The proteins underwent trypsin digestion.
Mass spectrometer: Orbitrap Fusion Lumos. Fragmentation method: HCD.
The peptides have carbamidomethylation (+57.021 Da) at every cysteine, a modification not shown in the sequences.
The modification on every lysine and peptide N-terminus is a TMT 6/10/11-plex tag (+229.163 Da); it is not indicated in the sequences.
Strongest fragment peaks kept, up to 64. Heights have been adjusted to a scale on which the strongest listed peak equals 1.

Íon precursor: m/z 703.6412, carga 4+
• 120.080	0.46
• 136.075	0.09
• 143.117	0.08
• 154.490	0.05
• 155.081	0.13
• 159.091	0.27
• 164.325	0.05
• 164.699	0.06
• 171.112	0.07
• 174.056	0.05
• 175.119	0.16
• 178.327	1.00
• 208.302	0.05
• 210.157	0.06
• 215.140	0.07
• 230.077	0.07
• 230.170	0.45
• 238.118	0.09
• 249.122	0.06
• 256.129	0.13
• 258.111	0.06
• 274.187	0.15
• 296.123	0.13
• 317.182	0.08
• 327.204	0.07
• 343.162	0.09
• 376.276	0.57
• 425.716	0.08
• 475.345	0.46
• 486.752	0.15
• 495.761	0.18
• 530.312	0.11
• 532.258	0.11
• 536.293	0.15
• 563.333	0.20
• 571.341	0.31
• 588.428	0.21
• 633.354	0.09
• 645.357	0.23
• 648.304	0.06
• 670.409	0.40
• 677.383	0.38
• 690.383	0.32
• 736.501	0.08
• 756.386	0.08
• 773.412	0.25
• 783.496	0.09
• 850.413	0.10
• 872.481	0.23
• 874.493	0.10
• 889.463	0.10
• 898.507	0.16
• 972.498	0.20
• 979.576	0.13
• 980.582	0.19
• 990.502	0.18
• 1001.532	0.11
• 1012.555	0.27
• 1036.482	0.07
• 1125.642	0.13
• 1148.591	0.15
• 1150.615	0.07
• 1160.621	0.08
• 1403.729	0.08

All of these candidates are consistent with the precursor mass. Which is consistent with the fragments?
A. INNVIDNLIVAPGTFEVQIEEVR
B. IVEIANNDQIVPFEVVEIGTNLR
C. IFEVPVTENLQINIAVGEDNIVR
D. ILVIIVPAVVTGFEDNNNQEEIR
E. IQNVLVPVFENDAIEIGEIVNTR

Option A, INNVIDNLIVAPGTFEVQIEEVR. b and y ion matches: 14 for A, 1 for B, 4 for C, 1 for D and 1 for E.

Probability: 99%
Peak identities:
120.080: imm F
175.119: y1
230.170: intact tag
238.118: internal PGT-H2O
256.129: internal PGT
274.187: y2
327.204: internal NVI
343.162: internal IDN
571.341: b3
645.357: y5
670.409: b4
756.386: y6-NH3
773.412: y6
783.496: b5
872.481: y7
898.507: b6
1001.532: y8
1012.555: b7
1125.642: b8
1148.591: y9
1403.729: y12